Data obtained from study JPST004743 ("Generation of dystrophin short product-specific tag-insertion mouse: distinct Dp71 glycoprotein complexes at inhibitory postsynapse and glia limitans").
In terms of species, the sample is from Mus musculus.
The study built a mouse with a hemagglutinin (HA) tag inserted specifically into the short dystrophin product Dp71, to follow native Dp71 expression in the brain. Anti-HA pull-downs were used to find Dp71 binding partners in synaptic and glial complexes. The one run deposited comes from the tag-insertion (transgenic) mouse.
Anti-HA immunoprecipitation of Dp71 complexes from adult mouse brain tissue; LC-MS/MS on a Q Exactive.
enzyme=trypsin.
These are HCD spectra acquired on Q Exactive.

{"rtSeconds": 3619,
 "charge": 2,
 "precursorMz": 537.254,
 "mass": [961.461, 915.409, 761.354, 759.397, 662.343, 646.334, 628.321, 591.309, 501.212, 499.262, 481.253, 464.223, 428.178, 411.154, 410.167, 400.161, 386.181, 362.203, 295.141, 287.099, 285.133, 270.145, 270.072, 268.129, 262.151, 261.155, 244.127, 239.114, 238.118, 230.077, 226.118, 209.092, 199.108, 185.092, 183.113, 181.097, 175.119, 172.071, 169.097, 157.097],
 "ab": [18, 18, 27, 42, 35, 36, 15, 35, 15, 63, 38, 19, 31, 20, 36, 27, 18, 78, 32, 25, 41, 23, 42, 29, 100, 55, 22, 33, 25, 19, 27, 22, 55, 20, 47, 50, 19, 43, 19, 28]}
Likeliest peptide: (fo)-LGNDFHTNK [good]
Modified residues: formylation on the N-terminus
Molecular formula: C46H68N14O16
Monoisotopic mass: 1072.4938 Da
Bond coverage: 6 of 8
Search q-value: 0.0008
Protein: Small ribosomal subunit protein eS17 (Rps17, P63276)
Location: 24-32
Precursor neutral mass: 1072.493 Da
Labelled peaks:
y(2) 261.155
y(3) 362.203
y(4) 499.262
y(5) 646.334
y(6) 761.354
b(2) 199.108
b(4) 428.178
y(2)-NH3 244.127
y(4)-H2O 481.253
y(5)-H2O 628.321
b(2)-H2O 181.097
b(3)-H2O 295.141
b(4)-H2O 410.167
b(4)-NH3 411.154
internal GN 172.071
internal ND 230.077
internal HT 239.114
internal FH 285.133
internal GND 287.099
internal FHT 386.181
internal DFH 400.161
internal DFHT 501.212